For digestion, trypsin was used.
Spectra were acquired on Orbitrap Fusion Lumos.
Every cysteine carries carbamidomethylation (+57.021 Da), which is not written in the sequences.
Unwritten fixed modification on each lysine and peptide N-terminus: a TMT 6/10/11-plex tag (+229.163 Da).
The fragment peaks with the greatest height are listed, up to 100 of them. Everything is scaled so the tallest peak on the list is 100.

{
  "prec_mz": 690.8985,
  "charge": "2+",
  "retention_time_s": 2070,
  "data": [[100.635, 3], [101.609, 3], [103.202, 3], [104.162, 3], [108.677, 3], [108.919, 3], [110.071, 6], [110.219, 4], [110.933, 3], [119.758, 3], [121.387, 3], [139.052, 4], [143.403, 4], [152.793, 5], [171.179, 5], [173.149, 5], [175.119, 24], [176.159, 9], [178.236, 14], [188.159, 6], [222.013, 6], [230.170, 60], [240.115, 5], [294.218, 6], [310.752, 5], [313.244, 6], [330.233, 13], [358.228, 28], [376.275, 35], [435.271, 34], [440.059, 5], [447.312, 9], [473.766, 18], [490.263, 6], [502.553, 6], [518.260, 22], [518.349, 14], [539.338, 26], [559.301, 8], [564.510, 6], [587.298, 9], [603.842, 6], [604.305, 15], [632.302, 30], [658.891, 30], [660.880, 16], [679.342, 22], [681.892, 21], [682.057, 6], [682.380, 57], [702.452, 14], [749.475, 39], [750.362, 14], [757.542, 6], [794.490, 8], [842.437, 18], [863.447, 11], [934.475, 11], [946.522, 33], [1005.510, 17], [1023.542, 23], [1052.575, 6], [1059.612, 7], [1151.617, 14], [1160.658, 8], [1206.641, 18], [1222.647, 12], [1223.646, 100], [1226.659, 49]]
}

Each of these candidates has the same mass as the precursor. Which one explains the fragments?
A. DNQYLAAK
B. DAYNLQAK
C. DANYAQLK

Choice A, DNQYLAAK.

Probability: 98%
Peak assignments:
* 230.170 = whole tag
* 376.275 = y(1)
* 447.312 = y(2)
* 518.349 = y(3)
* 559.301 = a(3)
* 587.298 = b(3)
* 681.892 = precursor-H2O(2+)
* 682.380 = precursor-NH3(2+)
* 750.362 = b(4)
* 794.490 = y(5)
* 863.447 = b(5)
* 934.475 = b(6)
* 1005.510 = b(7)